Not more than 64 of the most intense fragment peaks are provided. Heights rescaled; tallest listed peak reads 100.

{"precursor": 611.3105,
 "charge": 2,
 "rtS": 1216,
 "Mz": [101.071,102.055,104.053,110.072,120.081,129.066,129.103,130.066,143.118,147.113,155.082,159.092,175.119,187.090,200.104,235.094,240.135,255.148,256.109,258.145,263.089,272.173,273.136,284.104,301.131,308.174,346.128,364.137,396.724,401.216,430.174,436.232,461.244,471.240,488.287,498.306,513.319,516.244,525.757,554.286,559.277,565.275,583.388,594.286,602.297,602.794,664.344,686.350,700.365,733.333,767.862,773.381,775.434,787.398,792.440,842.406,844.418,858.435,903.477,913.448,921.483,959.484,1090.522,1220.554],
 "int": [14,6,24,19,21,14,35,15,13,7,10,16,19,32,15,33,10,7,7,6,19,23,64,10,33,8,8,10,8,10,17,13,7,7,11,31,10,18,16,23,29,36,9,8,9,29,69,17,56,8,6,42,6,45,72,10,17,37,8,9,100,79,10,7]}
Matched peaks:
175.119,y1
436.232,y3
565.275,y4
664.344,y5
792.440,y6
396.724,y6 2+
921.483,y7
461.244,y7 2+
554.286,y8 2+
301.131,b2
430.174,b3
903.477,y7-H2O
284.104,b2-NH3
273.136,a2
602.297,p-H2O 2+
602.794,p-NH3 2+
240.135,EK-H2O internal
258.145,EK internal
102.055,immonium E
120.081,immonium F
159.092,immonium W
Putative IDs:
1. NWEKVENFR (prob. 99%)
Molecular formula: C55H80N16O16
Theoretical neutral mass: 1220.5938 Da
Error: +10.3 ppm
From protein: Pyruvate:ferredoxin oxidoreductase (poR, Q726T1)
Taxon: Nitratidesulfovibrio vulgaris
Residues the ladder does not order: N7-F8

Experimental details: The study covers Nitratidesulfovibrio vulgaris str. Hildenborough and Methanococcus maripaludis S2. Sample details: material: whole cells; medium: CCMA medium, anaerobic, 37 °C; time: stationary phase. Enzyme: trypsin. Acquired on Orbitrap Exploris 480 with HCD.